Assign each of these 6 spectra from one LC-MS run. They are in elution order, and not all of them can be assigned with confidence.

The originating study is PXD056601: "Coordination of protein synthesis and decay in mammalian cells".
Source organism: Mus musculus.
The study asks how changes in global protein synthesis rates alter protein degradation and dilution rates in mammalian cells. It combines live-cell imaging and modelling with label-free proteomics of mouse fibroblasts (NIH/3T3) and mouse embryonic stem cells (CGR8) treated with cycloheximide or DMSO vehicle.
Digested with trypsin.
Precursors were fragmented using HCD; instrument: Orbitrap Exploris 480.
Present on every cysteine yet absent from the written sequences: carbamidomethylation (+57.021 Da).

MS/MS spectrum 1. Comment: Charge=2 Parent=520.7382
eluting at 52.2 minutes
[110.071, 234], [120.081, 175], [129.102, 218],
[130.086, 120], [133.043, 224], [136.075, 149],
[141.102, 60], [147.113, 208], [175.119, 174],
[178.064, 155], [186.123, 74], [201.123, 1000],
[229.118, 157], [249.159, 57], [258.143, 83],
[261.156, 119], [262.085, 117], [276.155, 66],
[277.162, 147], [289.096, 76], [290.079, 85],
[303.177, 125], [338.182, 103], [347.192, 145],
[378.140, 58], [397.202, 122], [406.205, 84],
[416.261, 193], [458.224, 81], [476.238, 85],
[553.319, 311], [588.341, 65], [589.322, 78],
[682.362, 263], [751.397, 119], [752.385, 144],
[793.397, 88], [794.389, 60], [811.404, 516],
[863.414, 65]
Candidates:
1. CQYLQ[Deamidated]AEK (0.95)
Formula: C44H69N11O16S | Precursor mass error: -2.5 ppm | Bond coverage: 6 of 7
Matched peaks:
[110.071, 234] "?", [120.081, 175] "?", [129.102, 218] "y1-H2O",
[130.086, 120] "y1-NH3", [133.043, 224] "a1", [136.075, 149] "imm(Y)",
[141.102, 60] "?", [147.113, 208] "y1", [175.119, 174] "?",
[178.064, 155] "?", [186.123, 74] "?", [201.123, 1000] "?",
[229.118, 157] "?", [249.159, 57] "?", [258.143, 83] "y2-H2O",
[261.156, 119] "?", [262.085, 117] "?", [276.155, 66] "y2",
[277.162, 147] "?", [289.096, 76] "b2", [290.079, 85] "?",
[303.177, 125] "?", [338.182, 103] "?", [347.192, 145] "y3",
[378.140, 58] "?", [397.202, 122] "?", [406.205, 84] "?",
[416.261, 193] "?", [458.224, 81] "y4-H2O", [476.238, 85] "y4",
[553.319, 311] "?", [588.341, 65] "?", [589.322, 78] "y5",
[682.362, 263] "?", [751.397, 119] "?", [752.385, 144] "y6",
[793.397, 88] "?", [794.389, 60] "?", [811.404, 516] "?",
[863.414, 65] "y7-NH3"

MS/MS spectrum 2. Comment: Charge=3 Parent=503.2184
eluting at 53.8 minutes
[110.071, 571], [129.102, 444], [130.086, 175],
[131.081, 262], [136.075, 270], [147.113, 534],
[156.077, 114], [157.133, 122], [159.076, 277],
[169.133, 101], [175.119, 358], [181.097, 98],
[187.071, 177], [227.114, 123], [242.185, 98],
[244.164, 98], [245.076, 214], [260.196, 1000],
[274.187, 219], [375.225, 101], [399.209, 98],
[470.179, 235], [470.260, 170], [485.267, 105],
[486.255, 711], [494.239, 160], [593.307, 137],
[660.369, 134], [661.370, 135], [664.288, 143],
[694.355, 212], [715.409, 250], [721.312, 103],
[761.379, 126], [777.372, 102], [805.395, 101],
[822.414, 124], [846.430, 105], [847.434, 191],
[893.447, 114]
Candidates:
1. TDGHPIMAAGSPCGH (0.35)
Matched peaks:
[110.071, 571] "imm(H)", [129.102, 444] "?", [130.086, 175] "?",
[131.081, 262] "?", [136.075, 270] "?", [147.113, 534] "?",
[156.077, 114] "y1", [157.133, 122] "?", [159.076, 277] "?",
[169.133, 101] "?", [175.119, 358] "?", [181.097, 98] "?",
[187.071, 177] "y3^2+", [227.114, 123] "?", [242.185, 98] "?",
[244.164, 98] "?", [245.076, 214] "?", [260.196, 1000] "?",
[274.187, 219] "?", [375.225, 101] "?", [399.209, 98] "?",
[470.179, 235] "y4", [470.260, 170] "?", [485.267, 105] "?",
[486.255, 711] "?", [494.239, 160] "?", [593.307, 137] "?",
[660.369, 134] "?", [661.370, 135] "?", [664.288, 143] "?",
[694.355, 212] "?", [715.409, 250] "?", [721.312, 103] "?",
[761.379, 126] "?", [777.372, 102] "?", [805.395, 101] "?",
[822.414, 124] "?", [846.430, 105] "?", [847.434, 191] "?",
[893.447, 114] "?"

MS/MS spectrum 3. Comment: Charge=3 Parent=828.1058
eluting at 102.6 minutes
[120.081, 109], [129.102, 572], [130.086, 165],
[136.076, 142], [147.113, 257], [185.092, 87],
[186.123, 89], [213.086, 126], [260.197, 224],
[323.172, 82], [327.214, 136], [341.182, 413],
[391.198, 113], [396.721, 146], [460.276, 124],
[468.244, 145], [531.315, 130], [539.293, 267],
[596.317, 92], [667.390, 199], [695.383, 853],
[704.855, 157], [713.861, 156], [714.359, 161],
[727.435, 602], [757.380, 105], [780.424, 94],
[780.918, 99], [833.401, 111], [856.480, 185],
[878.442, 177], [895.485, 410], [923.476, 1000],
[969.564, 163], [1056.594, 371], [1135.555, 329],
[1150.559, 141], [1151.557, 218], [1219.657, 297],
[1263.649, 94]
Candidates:
1. LGRPDGVPMPDKYSLEPVAAELK (0.99)
Formula: C111H180N28O34S | Precursor mass error: +0.7 ppm | Bond coverage: 16 of 22
Matched peaks:
[120.081, 109] "?", [129.102, 572] "y1-H2O", [130.086, 165] "y1-NH3",
[136.076, 142] "imm(Y)", [147.113, 257] "y1", [185.092, 87] "PD-CO internal",
[186.123, 89] "?", [213.086, 126] "PD internal", [260.197, 224] "y2",
[323.172, 82] "?", [327.214, 136] "b3", [341.182, 413] "PDK internal",
[391.198, 113] "?", [396.721, 146] "b8^2+", [460.276, 124] "y4",
[468.244, 145] "PVAAE internal", [531.315, 130] "y5", [539.293, 267] "b5",
[596.317, 92] "b6", [667.390, 199] "a7", [695.383, 853] "b7",
[704.855, 157] "b13-H2O^2+", [713.861, 156] "b13^2+", [714.359, 161] "b13^2+ iso1",
[727.435, 602] "y7", [757.380, 105] "b14^2+", [780.424, 94] "y14^2+",
[780.918, 99] "?", [833.401, 111] "?", [856.480, 185] "y8",
[878.442, 177] "b16^2+", [895.485, 410] "a9", [923.476, 1000] "b9",
[969.564, 163] "y9", [1056.594, 371] "y10", [1135.555, 329] "b11",
[1150.559, 141] "?", [1151.557, 218] "?", [1219.657, 297] "y11",
[1263.649, 94] "b12"

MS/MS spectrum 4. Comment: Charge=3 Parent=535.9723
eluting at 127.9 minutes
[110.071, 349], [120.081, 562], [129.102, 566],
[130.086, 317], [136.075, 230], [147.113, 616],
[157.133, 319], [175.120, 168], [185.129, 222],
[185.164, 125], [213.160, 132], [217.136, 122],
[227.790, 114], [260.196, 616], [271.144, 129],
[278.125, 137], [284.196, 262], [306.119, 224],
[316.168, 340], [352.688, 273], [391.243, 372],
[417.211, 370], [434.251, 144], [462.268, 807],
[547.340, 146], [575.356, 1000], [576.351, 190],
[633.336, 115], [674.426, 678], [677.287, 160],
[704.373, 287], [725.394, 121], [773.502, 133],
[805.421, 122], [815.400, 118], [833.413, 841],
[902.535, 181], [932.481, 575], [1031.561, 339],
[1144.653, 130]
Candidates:
1. ALT[Dehydrated]GHLEEVVLAMLK (0.65)
2. ALTGHLE[Dehydrated]EVVLAMLK (0.20)
These differ only in where the modification sits.
Matched peaks, taking the likeliest candidate:
[110.071, 349] "imm(H)", [120.081, 562] "?", [129.102, 566] "y1-H2O",
[130.086, 317] "y1-NH3", [136.075, 230] "?", [147.113, 616] "y1",
[157.133, 319] "a2", [175.120, 168] "?", [185.129, 222] "b2",
[185.164, 125] "VL-CO internal", [213.160, 132] "VL internal", [217.136, 122] "?",
[227.790, 114] "?", [260.196, 616] "y2", [271.144, 129] "?",
[278.125, 137] "T[Dehydrated]GH internal", [284.196, 262] "VLA internal", [306.119, 224] "?",
[316.168, 340] "LAM internal", [352.688, 273] "b7^2+", [391.243, 372] "y3",
[417.211, 370] "b8^2+", [434.251, 144] "?", [462.268, 807] "y4",
[547.340, 146] "?", [575.356, 1000] "y5", [576.351, 190] "?",
[633.336, 115] "?", [674.426, 678] "y6", [677.287, 160] "?",
[704.373, 287] "b7", [725.394, 121] "?", [773.502, 133] "y7",
[805.421, 122] "a8", [815.400, 118] "b8-H2O", [833.413, 841] "b8",
[902.535, 181] "y8", [932.481, 575] "b9", [1031.561, 339] "b10",
[1144.653, 130] "b11"

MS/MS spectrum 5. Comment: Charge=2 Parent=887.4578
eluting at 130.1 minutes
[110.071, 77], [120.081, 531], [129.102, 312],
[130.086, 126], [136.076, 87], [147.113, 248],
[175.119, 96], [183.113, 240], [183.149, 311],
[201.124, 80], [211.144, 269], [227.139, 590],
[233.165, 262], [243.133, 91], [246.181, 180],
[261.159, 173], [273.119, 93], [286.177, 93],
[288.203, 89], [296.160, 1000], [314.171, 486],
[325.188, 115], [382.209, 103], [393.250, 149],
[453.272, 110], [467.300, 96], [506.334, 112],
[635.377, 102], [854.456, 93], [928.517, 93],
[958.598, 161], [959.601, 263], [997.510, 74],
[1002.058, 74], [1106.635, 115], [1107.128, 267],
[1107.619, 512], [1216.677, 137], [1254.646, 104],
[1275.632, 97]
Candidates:
1. SGQLLW[Dioxidation]EALENLVNR (0.30)
2. DDVDGAQNIGM[Oxidation]LGILVK (0.25)
The fragments do not clearly separate these candidates.
Matched peaks, taking the likeliest candidate:
[110.071, 77] "?", [120.081, 531] "?", [129.102, 312] "?",
[130.086, 126] "?", [136.076, 87] "?", [147.113, 248] "?",
[175.119, 96] "y1", [183.113, 240] "?", [183.149, 311] "?",
[201.124, 80] "?", [211.144, 269] "?", [227.139, 590] "?",
[233.165, 262] "?", [243.133, 91] "?", [246.181, 180] "?",
[261.159, 173] "?", [273.119, 93] "b3", [286.177, 93] "?",
[288.203, 89] "?", [296.160, 1000] "?", [314.171, 486] "?",
[325.188, 115] "?", [382.209, 103] "?", [393.250, 149] "?",
[453.272, 110] "?", [467.300, 96] "?", [506.334, 112] "?",
[635.377, 102] "?", [854.456, 93] "?", [928.517, 93] "y8",
[958.598, 161] "?", [959.601, 263] "?", [997.510, 74] "?",
[1002.058, 74] "?", [1106.635, 115] "?", [1107.128, 267] "?",
[1107.619, 512] "?", [1216.677, 137] "?", [1254.646, 104] "?",
[1275.632, 97] "y10"

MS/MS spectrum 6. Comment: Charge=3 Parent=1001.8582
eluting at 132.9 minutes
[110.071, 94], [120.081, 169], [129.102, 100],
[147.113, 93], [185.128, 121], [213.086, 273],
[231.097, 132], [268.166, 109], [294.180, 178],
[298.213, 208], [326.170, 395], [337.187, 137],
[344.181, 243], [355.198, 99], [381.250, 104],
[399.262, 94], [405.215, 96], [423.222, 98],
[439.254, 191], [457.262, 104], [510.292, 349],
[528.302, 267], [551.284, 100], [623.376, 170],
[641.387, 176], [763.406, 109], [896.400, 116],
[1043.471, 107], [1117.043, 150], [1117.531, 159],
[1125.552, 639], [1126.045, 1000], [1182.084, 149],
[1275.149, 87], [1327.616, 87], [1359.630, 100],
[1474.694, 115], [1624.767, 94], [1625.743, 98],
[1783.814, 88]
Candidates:
1. ETLLALLPGLSISAHQNYAEW[Dioxidation]LQEFK (0.35)
Matched peaks:
[110.071, 94] "imm(H)", [120.081, 169] "imm(F)", [129.102, 100] "y1-H2O",
[147.113, 93] "y1", [185.128, 121] "LA internal", [213.086, 273] "b2-H2O",
[231.097, 132] "b2", [268.166, 109] "LPG internal", [294.180, 178] "y2",
[298.213, 208] "LLA internal", [326.170, 395] "b3-H2O", [337.187, 137] "?",
[344.181, 243] "b3", [355.198, 99] "PGLS internal", [381.250, 104] "LLPG internal",
[399.262, 94] "TLLA internal", [405.215, 96] "y3-H2O", [423.222, 98] "y3",
[439.254, 191] "b4-H2O", [457.262, 104] "b4", [510.292, 349] "b5-H2O",
[528.302, 267] "b5", [551.284, 100] "y4", [623.376, 170] "b6-H2O",
[641.387, 176] "b6", [763.406, 109] "?", [896.400, 116] "?",
[1043.471, 107] "?", [1117.043, 150] "y19-NH3^2+", [1117.531, 159] "?",
[1125.552, 639] "y19^2+", [1126.045, 1000] "y19^2+ iso1", [1182.084, 149] "y20^2+",
[1275.149, 87] "?", [1327.616, 87] "?", [1359.630, 100] "y10",
[1474.694, 115] "?", [1624.767, 94] "y12", [1625.743, 98] "?",
[1783.814, 88] "?"